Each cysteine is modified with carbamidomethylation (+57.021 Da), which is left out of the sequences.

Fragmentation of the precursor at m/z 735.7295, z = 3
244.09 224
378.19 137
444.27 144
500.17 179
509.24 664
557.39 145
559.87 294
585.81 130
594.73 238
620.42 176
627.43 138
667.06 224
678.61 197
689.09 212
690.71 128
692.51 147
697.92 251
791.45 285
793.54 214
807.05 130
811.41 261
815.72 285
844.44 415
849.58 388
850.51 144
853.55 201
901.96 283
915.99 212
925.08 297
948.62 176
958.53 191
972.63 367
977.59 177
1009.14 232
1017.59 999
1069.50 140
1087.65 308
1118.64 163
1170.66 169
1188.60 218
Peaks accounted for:
y2	244.09
y4	444.27
b5	500.17
y9++	509.24
y5	557.39
y10++	559.87
b11-H2O++	585.81
b11++	594.73
y12++	697.92
y7	791.45
b8	811.41
y15-H2O++	844.44
y15++	853.55
y16-H2O++	901.96
b17-H2O++	915.99
b17++	925.08
b9	958.53
b18-H2O++	972.63
y18-H2O++	1009.14
y9	1017.59
b10-H2O	1069.50
b10	1087.65
y10	1118.64
b11	1188.60
Candidate: VATLDPITFETPESFISLPK [very likely, 90%]
Modified residues: none; Monoisotopic mass: 2204.1617 Da; Precursor mass error: +2.3 ppm; Bonds covered: 10 of 19

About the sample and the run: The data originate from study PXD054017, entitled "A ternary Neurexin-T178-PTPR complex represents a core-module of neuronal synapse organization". Organisms in this study: Mus musculus and Rattus norvegicus. Conditions of this sample: material: brain membrane fraction; treatment: affinity purification with anti-NRX1-3; method: Orbitrap Elite, CID top10. Digestion enzyme: trypsin. Peptides were fragmented with CID. Fragment masses are of low resolution, good to about 0.5 m/z.